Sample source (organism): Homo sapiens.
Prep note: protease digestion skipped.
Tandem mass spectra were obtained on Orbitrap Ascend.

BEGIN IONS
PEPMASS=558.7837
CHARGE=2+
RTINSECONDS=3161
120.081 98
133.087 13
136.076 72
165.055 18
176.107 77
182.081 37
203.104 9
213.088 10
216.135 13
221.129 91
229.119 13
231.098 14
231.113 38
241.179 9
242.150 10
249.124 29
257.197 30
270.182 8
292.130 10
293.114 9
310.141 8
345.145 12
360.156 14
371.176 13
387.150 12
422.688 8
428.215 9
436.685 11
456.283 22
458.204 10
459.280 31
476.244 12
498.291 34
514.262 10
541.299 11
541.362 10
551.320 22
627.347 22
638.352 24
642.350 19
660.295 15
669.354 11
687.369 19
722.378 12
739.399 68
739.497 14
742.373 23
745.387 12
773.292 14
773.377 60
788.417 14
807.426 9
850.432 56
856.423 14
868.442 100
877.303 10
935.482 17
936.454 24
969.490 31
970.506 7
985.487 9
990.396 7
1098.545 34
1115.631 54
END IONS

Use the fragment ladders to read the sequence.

The neutral mass calculated from the precursor m/z 558.7837 and charge 2+ is 1115.553 Da.

From the C-terminus, the y series, with water plus one proton (19.018) as its origin:
y1 182.081: +163.063 = Y
y2 310.141: +128.060 = Q
y4 551.320: +241.179 = possibly K + L/I
y5 638.352: +87.032 = S
y6 739.399: +101.047 = T
y7 868.442: +129.043 = E
y8 969.490: +101.048 = T
Gap from the last y ion to MH+: 147.07 = F

b series, read from the N-terminus, starting from a proton (1.007):
b2 249.124: +248.117 = possibly F + T
b? 807.426: +558.302 = an unassigned stretch
b? 935.482: +128.056 = Q
From: last b ion; to: whole peptide (MH+ - H2O); difference: 163.07 = Y

Result: FTETS[241.179 Da]QY, incomplete where a mass is shown.

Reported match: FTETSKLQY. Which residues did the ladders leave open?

- KL: calculated 241.179, observed 241.179
The peptide's calculated mass is 1115.550 Da.

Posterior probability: 0.99
Matched peaks:
868.442,y_7
120.081,imm. F
221.129,a_2
136.076,imm. Y
739.399,y_6
850.432,y_7-H2O
231.113,b_2-H2O
182.081,y_1
969.490,y_8
249.124,b_2
638.352,y_5
551.320,y_4
935.482,b_8
360.156,b_3-H2O
231.098,int(TE)
216.135,int(SK)
722.378,y_6-NH3
476.244,y_8-H2O²⁺
242.150,int(LQ)
292.130,y_2-H2O
213.088,int(TE-H2O)
807.426,b_7
203.104,int(TE-CO)
293.114,y_2-NH3
310.141,y_2